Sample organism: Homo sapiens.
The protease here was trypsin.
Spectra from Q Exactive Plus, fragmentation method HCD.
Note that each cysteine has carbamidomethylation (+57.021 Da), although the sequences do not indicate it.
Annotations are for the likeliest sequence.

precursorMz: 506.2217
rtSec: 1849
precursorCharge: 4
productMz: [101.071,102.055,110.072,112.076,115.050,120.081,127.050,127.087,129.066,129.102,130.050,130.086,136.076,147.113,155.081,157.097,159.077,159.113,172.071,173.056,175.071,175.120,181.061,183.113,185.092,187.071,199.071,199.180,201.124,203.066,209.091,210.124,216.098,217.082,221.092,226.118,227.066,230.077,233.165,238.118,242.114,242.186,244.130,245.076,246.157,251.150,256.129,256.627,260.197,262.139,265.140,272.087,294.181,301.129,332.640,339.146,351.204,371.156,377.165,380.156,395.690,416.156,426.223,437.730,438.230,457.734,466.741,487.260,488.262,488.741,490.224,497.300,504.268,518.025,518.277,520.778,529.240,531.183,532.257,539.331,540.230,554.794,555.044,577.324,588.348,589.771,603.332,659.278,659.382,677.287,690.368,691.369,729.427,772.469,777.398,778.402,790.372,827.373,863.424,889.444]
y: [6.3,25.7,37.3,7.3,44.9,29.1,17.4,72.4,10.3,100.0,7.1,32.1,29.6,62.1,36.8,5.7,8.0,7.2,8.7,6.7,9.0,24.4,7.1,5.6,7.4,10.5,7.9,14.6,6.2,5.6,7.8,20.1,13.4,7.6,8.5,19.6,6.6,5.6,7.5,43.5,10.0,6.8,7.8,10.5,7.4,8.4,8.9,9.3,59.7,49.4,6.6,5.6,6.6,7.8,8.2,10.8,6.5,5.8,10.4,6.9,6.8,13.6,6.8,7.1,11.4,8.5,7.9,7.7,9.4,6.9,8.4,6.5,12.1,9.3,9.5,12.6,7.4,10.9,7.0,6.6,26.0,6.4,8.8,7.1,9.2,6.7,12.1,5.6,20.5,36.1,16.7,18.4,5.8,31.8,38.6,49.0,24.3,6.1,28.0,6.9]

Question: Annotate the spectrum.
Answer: y1 +K (147.113), y2 +D (262.139), y3 +D (377.165), y4 +Y (540.230), y5 +H (677.287), y5++ (339.146), y6 +I (790.372), y6++ (395.690), y7 +V (889.444), y8++ +S (488.741), y9++ +S (532.257), y10++ +D (589.771), b2 +GG (115.050), b3 +G (172.071), b6 +DNK (529.240), y1-H2O (129.102), y1-NH3 (130.086), y2-H2O (244.130), y5-H2O (659.278), GGD internal (230.077), HYD internal (416.156), HYDD internal (531.183), E immonium (102.055), H immonium (110.072), Y immonium (136.076)

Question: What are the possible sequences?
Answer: GGGDNKEGEDSSVIHYDDK - 0.99

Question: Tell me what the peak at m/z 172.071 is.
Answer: m/z 172.071 is b3: the first 3 residues (GGG), charge 1+.

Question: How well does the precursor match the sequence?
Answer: Taking 506.2225 as the calculated m/z, the error equals -1.6 ppm.